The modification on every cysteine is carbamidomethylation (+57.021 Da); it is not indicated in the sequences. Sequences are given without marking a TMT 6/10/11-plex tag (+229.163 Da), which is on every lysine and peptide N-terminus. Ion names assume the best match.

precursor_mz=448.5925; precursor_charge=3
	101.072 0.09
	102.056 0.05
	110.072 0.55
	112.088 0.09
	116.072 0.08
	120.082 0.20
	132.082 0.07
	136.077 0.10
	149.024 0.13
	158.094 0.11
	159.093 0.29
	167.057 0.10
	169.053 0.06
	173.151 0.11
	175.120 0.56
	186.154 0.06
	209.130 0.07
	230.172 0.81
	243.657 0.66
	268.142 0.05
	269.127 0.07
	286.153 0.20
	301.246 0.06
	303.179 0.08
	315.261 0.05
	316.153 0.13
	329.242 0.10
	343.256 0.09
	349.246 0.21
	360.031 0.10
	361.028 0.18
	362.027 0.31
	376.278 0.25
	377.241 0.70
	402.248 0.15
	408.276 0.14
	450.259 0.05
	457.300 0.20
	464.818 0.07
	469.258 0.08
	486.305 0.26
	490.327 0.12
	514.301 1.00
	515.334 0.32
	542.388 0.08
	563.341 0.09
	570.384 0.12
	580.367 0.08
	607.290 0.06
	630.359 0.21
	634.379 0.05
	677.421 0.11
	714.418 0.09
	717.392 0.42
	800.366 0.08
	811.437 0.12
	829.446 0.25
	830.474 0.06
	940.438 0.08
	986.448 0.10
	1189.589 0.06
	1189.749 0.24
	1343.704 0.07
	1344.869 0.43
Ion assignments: 175.120 [y1+] | 303.179 [y2+] | 402.248 [y3+] | 515.334 [y4+] | 630.359 [y5+] | 717.392 [y6+] | 830.474 [y7+] | 377.241 [b1+] | 514.301 [b2+] | 714.418 [b4+] | 829.446 [b5+] | 158.094 [y1-NH3+] | 286.153 [y2-NH3+] | 811.437 [b5-H2O+] | 349.246 [a1+] | 486.305 [a2+] | 316.153 [int(LSD)] | 101.072 [Q immonium] | 110.072 [H immonium] | 112.088 [R-NH3 immonium] | 120.082 [F immonium] | 230.172 [cleaved tag]
ID: FHLSDLVQR (secure, 99%)
Modified residues: only the fixed ones; Precursor error: -0.3 ppm; Matched intensity: 55%; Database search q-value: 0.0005; From protein: SDR family oxidoreductase (H16_B1984, Q0JZQ8); Residues: 190-198

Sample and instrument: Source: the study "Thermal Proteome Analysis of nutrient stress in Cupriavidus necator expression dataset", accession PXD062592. The specimen is from Cupriavidus necator H16. Proteins were cut into peptides with trypsin. Instrument for these spectra: Q Exactive. Fragments with a clear isotope pattern were recalculated as singly charged ions.